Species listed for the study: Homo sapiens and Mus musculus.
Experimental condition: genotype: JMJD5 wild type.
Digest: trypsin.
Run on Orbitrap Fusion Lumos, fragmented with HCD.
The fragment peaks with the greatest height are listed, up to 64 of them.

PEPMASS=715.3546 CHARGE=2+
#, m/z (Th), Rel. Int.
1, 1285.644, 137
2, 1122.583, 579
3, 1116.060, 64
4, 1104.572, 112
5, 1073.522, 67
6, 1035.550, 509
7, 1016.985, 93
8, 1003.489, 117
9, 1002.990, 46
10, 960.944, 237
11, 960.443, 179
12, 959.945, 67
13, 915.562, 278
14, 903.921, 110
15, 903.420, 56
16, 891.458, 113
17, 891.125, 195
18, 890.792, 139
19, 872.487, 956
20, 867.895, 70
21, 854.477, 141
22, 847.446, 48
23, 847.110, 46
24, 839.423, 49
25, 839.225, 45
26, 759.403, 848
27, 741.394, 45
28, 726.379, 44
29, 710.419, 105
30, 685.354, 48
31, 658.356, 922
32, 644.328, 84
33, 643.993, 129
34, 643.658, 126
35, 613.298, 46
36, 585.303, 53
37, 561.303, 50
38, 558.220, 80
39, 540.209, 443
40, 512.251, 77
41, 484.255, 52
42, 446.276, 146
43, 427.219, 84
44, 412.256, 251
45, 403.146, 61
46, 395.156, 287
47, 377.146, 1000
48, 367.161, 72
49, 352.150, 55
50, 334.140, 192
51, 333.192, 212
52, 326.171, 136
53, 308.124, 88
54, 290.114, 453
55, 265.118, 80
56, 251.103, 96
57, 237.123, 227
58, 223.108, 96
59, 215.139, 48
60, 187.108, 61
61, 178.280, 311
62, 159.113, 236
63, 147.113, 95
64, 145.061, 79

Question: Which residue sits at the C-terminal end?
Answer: It is lysine (K).

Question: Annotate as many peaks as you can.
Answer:
145.06	b1
147.11	y1
215.14	LT internal
223.11	YS-CO internal
251.10	YS internal
290.11	b2-H2O
308.12	b2
326.17	PDL internal
333.19	y2
367.16	a3
377.15	b3-H2O
395.16	b3
427.22	LTPD internal
446.28	y3
512.25	PDLW internal
540.21	b4-H2O
558.22	b4
561.30	y4
658.36	y5
741.39	y6-H2O
759.40	y6
854.48	y7-H2O
872.49	y7
1035.55	y8
1104.57	y9-H2O
1122.58	y9
1285.64	y10

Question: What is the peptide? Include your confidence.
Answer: (+43.01)-TYSYLTPDLWK [0.90]

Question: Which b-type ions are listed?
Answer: b1, b2, b3 and b4.

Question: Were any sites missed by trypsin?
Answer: There are none.

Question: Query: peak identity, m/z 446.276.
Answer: m/z 446.276: y3, the last 3 residues (LWK), charge 1+.

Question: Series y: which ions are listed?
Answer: y1, y2, y3, y4, y5, y6, y7, y8, y9 and y10.